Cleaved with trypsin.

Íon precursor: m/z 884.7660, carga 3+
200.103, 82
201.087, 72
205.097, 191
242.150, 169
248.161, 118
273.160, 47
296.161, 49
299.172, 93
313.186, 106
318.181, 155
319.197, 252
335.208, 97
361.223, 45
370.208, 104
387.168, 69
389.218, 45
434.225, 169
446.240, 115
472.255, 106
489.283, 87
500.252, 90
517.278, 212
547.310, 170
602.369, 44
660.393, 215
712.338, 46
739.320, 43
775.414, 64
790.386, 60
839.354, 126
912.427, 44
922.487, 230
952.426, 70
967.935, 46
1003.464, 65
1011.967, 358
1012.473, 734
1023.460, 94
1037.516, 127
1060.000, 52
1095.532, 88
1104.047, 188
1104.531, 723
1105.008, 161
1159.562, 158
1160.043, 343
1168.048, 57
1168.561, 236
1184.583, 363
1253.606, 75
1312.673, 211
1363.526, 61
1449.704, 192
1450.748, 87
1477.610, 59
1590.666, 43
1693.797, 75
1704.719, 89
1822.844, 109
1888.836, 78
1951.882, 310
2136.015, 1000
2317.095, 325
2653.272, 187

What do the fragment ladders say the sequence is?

The uncharged mass of the precursor at m/z 884.7660 (3+) is 2651.276 Da.

y ions in order from the C-terminus, measured from water plus a proton (19.018):
y2 248.161: +229.143 = a gap (could be K + T, in either order)
y3 319.197: +71.036 = A
y4 434.225: +115.028 = D
y5 547.310: +113.085 = L/I
y6 660.393: +113.083 = L/I
y7 775.414: +115.021 = D
y8 922.487: +147.073 = F
y9 1037.516: +115.029 = D
y10 1184.583: +147.067 = F
y11 1312.673: +128.090 = K
y ion 1693.797: +381.124 = a gap, left open
y ion 1822.844: +129.047 = E
y ion 1951.882: +129.038 = E
y ion 2136.015: +184.133 = a gap (could be A + L/I, in either order)
Interval from the last y ion to the full peptide (MH+): 516.27 = a gap, left open

b series | from N-terminus | start H+ (1.007):
b2 205.097: +204.090 = a gap (could be F + G, in either order)
b3 318.181: +113.084 = L/I
b4 446.240: +128.059 = Q
b5 517.278: +71.038 = A

From these steps alone: [204.090 Da]LQA[184.133 Da]EE[381.124 Da]KFDFDLLDA[229.143 Da]. Read L as L or I.

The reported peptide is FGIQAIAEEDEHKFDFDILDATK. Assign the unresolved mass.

FG weighs 204.090, for the gap of 204.090.
IA weighs 184.121, for the gap of 184.133.
DEH weighs 381.128, for the gap of 381.124.
TK weighs 229.143, for the gap of 229.143.
Total: 2651.276 Da calculated, 2651.276 Da from the precursor.

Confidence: 99%
Ion assignments: 200.103: internal QA; 201.087: internal AE; 205.097: b2; 242.150: internal IQ; 248.161: y2; 299.172: internal GIQ; 313.186: internal IQA; 318.181: b3; 319.197: y3; 370.208: internal GIQA; 434.225: y4; 446.240: b4; 489.283: a5; 500.252: b5-NH3; 517.278: b5; 547.310: y5; 660.393: y6; 775.414: y7; 922.487: y8; 967.935: y16-NH3(2+); 1003.464: y17-NH3(2+); 1011.967: y17(2+); 1012.473: y17(2+) 13C; 1037.516: y9; 1060.000: y18-NH3(2+); 1168.048: y20(2+); 1184.583: y10; 1253.606: b22(2+); 1312.673: y11; 1693.797: y14; 1822.844: y15; 1951.882: y16; 2136.015: y18; 2317.095: b20-NH3